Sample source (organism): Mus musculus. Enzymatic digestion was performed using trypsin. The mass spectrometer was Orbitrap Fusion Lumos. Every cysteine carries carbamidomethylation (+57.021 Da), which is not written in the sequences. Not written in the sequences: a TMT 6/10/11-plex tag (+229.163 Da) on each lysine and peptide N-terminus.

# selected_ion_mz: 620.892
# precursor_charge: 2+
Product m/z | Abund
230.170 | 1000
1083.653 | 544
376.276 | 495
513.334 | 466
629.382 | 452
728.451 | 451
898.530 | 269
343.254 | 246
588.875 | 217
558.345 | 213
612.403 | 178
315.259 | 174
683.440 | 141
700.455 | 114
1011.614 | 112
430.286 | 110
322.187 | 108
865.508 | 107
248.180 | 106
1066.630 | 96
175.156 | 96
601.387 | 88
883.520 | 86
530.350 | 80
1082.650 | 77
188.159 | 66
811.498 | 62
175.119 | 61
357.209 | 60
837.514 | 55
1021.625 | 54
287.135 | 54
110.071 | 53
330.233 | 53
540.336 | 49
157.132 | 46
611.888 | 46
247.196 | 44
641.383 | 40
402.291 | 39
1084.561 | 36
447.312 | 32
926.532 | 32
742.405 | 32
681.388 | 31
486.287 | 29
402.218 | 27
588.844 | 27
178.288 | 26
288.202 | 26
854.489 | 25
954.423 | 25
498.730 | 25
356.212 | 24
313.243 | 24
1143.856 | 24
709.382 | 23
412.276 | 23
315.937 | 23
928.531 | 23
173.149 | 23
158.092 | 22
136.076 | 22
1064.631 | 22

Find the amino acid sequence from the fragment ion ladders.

For the precursor at m/z 620.892 in charge state 2+, the neutral mass is 1239.769 Da.

Reading from the C-terminal end, the y series starts at water plus a proton (19.018):
y1 376.276: +357.258 = K(+229.16)
y2 513.334: +137.058 = H
y3 612.403: +99.069 = V
y4 683.440: +71.037 = A
y5 811.498: +128.058 = Q
y6 898.530: +87.032 = S
Final y -> MH+: 342.25 = L/I with the terminal +229.16

b ions, from the N-terminus, starting at a proton (1.007):
b1 343.254: +342.247 = L/I with the terminal +229.16
b2 430.286: +87.032 = S
b3 558.345: +128.059 = Q
b4 629.382: +71.037 = A
b5 728.451: +99.069 = V
b6 865.508: +137.057 = H
Step from the last b ion to MH+ less water: 357.26 = K(+229.16)

The peptide LSQAVHK is the match, with a theoretical mass of 1239.771 Da. Telling L from I takes more than these masses.

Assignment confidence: 0.99
Identified fragments: immonium H 110.071; whole tag 230.170; int SQA 287.135; a1 315.259; b1 343.254; y1 376.276; a2 402.291; b2-H2O 412.276; b2 430.286; y2 513.334; a3 530.350; b3-H2O 540.336; b3 558.345; a4 601.387; precursor-H2O++ 611.888; y3 612.403; b4 629.382; y4 683.440; a5 700.455; b5 728.451; y5 811.498; a6 837.514; b6 865.508; y6 898.530